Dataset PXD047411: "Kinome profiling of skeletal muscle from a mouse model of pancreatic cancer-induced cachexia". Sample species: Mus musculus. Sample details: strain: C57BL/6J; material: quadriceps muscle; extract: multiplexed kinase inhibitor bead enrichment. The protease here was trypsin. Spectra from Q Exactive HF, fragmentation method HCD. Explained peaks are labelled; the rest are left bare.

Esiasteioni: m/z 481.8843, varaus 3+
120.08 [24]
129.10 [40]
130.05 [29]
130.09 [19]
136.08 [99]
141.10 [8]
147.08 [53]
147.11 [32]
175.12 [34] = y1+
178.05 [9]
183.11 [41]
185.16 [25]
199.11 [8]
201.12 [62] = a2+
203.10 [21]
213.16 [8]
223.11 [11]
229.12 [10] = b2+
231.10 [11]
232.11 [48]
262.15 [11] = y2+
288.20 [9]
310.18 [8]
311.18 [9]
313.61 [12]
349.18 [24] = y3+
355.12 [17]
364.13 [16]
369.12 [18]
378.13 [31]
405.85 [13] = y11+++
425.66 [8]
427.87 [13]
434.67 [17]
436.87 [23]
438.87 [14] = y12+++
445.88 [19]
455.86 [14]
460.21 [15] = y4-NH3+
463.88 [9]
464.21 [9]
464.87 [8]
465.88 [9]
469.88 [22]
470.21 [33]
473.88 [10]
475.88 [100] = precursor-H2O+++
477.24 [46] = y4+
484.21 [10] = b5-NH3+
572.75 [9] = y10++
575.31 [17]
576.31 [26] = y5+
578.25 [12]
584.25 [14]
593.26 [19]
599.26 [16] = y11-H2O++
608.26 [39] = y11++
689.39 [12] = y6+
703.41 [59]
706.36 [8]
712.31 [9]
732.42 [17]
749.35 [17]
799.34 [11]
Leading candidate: EVASNSELVQSSR with a potassium ion in place of a proton (+37.956 Da); the site is not settled (prob. 90%)
Organism: Homo sapiens; Measured neutral mass: 1442.631 Da